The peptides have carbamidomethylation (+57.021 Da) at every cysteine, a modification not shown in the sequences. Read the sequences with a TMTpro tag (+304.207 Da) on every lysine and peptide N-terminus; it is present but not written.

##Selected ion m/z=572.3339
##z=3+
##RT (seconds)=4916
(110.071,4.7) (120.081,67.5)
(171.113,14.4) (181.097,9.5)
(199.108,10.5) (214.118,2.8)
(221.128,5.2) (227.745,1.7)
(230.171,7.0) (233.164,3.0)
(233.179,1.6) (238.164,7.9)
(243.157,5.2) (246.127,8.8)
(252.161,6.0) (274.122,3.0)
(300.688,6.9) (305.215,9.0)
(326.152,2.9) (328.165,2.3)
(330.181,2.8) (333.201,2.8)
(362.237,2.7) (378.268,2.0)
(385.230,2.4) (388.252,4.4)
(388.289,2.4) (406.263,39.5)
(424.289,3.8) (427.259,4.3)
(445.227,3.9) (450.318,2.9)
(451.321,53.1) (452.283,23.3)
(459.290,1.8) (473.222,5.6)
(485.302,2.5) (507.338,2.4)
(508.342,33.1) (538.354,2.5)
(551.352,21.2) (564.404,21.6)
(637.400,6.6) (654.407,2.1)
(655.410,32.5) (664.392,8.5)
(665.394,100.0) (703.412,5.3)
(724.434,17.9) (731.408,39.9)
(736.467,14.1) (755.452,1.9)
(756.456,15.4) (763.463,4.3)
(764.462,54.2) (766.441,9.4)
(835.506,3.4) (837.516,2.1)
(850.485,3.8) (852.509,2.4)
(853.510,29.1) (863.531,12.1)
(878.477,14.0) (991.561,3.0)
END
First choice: TPPMFLCIK, probability 99%
Precursor mass error: -0.5 ppm
Explained intensity: 36%
Fragment annotation: 120.081 -> Imm-F, 305.215 -> intact tag, 326.152 -> internal PPM, 378.268 -> a1, 406.263 -> b1, 451.321 -> y1, 473.222 -> internal PPMF, 485.302 -> b2-H2O, 564.404 -> y2, 703.412 -> a4, 724.434 -> y3, 731.408 -> b4, 837.516 -> y4, 850.485 -> a5, 878.477 -> b5, 991.561 -> b6
Further peaks fit a co-eluting peptide: FVNVVPTFGK (3+), giving 508.342 -> y2, 551.352 -> b2, 655.410 -> y3, 665.394 -> b3, 756.456 -> y4, 764.462 -> b4, 853.510 -> y5, 863.531 -> b5

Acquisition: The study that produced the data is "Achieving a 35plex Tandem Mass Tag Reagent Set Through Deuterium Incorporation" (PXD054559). In terms of species, the sample is from Homo sapiens. Experimental condition: material: cells. The sample was digested using trypsin. Fragmentation | HCD.